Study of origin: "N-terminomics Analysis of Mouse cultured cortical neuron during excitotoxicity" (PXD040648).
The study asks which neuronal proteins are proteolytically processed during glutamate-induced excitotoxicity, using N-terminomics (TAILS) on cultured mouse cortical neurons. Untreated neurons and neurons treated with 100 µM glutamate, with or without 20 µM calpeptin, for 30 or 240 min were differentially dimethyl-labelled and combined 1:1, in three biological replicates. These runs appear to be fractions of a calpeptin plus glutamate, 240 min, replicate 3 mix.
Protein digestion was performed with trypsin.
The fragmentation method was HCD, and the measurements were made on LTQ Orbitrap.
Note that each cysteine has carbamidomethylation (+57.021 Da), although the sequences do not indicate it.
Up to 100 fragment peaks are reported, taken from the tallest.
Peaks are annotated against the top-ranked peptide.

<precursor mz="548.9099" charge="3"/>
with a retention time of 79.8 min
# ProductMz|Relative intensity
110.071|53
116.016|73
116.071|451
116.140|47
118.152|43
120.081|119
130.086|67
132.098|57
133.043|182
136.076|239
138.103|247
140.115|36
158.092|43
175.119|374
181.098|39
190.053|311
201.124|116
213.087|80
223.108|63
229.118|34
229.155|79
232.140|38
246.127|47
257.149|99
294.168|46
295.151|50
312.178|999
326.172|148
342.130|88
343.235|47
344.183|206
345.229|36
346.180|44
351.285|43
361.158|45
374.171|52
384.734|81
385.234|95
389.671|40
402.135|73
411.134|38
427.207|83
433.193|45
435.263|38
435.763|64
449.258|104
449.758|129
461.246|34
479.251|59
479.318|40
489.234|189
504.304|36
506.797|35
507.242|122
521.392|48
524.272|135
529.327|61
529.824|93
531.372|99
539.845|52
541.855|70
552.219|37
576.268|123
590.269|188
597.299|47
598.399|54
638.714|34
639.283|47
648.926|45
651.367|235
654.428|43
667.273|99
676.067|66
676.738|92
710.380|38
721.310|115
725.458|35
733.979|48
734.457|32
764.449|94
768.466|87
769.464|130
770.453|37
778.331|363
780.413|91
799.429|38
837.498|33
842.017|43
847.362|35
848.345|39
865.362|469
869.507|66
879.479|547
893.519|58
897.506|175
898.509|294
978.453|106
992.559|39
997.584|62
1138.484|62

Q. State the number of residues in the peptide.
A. Residues: 13.

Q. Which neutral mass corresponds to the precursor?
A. In daltons, 1643.708, from (m/z − 1.00728) × 3.

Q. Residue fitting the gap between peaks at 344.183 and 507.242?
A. Gap 163.059: tyrosine (Y), residue mass 163.063.

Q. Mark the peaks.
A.
175.119	y1+
312.178	y2+
427.207	y3+
590.269	y4+
721.310	y5+
361.158	y5++
778.331	y6+
389.671	y6++
865.362	y7+
433.193	y7++
978.453	y8+
1138.484	y9+
257.149	b2+
344.183	b3+
507.242	b4+
667.273	b5+
158.092	y1-NH3+
294.168	y2-H2O+
295.151	y2-NH3+
847.362	y7-H2O+
848.345	y7-NH3+
326.172	b3-H2O+
489.234	b4-H2O+
116.071	a1+
229.155	a2+
479.251	a4+
639.283	a5+
201.124	int. LS
411.134	int. SYC
110.071	Imm-H
133.043	Imm-C(cam)
136.076	Imm-Y

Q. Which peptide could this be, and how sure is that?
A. [Dimethyl]-DLSYCLSGMYDHR
Estimated confidence: 90%
Other possibilities: -

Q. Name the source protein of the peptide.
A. Heterogeneous nuclear ribonucleoprotein F (Hnrnpf, Q9Z2X1), residues 263 to 275.